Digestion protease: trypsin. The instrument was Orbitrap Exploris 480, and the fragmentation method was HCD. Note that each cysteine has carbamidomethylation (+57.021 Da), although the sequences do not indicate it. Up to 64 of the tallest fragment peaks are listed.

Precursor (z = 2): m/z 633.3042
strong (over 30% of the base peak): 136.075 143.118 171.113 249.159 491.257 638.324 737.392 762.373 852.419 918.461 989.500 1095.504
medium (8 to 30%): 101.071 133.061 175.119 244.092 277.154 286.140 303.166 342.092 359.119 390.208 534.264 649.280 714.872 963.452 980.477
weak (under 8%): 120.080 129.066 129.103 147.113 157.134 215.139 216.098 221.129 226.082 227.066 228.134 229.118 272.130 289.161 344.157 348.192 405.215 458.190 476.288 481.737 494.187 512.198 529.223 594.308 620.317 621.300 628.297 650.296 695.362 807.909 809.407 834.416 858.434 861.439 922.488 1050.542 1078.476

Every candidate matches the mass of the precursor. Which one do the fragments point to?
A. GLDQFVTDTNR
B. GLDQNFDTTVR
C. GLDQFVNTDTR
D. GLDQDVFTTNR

Answer: D
The number of matched b and y ions is 8 for A, 7 for B, 6 for C and 13 for D.

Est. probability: 90%
Interpreted peaks:
| m/z | ion |
|---|---|
| 101.071 | Q immonium |
| 120.080 | F immonium |
| 143.118 | a2 |
| 171.113 | b2 |
| 175.119 | y1 |
| 216.098 | internal TN |
| 229.118 | internal LD |
| 244.092 | internal DQ |
| 286.140 | b3 |
| 289.161 | y2 |
| 359.119 | internal DQD |
| 390.208 | y3 |
| 458.190 | internal DQDV |
| 481.737 | y8-H2O 2+ |
| 491.257 | y4 |
| 512.198 | b5-NH3 |
| 529.223 | b5 |
| 620.317 | y5-H2O |
| 621.300 | y5-NH3 |
| 628.297 | b6 |
| 638.324 | y5 |
| 737.392 | y6 |
| 834.416 | y7-H2O |
| 852.419 | y7 |
| 963.452 | y8-NH3 |
| 980.477 | y8 |
| 1078.476 | y9-NH3 |
| 1095.504 | y9 |
Probable co-eluting peptide: YLAGVLDSNASR [z=2] - b2 277.154, b3 348.192, b4 405.215, y5 534.264, y7 762.373, y8 861.439, y9 918.461, y10 989.500